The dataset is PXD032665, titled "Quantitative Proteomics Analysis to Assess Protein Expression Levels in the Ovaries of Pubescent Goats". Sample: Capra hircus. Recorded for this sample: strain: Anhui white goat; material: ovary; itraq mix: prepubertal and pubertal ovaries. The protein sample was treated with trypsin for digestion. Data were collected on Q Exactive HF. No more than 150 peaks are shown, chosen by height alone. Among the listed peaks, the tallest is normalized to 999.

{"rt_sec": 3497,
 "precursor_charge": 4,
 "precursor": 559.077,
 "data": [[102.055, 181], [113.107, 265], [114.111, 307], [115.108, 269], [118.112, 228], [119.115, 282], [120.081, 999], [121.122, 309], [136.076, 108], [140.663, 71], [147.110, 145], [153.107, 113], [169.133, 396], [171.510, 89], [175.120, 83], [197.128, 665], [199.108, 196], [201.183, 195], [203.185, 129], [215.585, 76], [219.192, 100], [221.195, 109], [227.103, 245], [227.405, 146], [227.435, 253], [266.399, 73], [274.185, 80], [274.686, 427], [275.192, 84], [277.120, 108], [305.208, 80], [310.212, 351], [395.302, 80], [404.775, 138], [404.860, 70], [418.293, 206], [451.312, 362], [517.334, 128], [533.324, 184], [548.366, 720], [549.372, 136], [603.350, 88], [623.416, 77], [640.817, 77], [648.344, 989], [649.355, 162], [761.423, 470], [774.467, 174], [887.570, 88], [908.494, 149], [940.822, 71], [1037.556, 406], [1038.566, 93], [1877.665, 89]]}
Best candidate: [+304.2054]-LDDIFEPVLIPEPK[+304.2054]
Estimated confidence: secure, 99%
Not ruled out: none found
PTMs: an iTRAQ 8-plex tag on the N-terminus and an iTRAQ 8-plex tag on K14
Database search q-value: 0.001
Source protein: Cytoskeleton-associated protein 5 (CKAP5, A0A8C2S3Q1)
Position in protein: 1552-1565
Neutral mass: 2232.279 Da
Identified fragments:
imm(E) 102.06
reporter ion 113.11
reporter ion 114.11
reporter ion 115.11
reporter ion 118.11
reporter ion 119.12
reporter ion 121.12
PV-CO internal 169.13
PV internal 197.13
y2++ 274.69
cleaved tag 305.21
b1+ 418.29
y1+ 451.31
b2+ 533.32
y2+ 548.37
y2+ iso1 549.37
b3+ 648.34
b4+ 761.42
y4+ 774.47
b5+ 908.49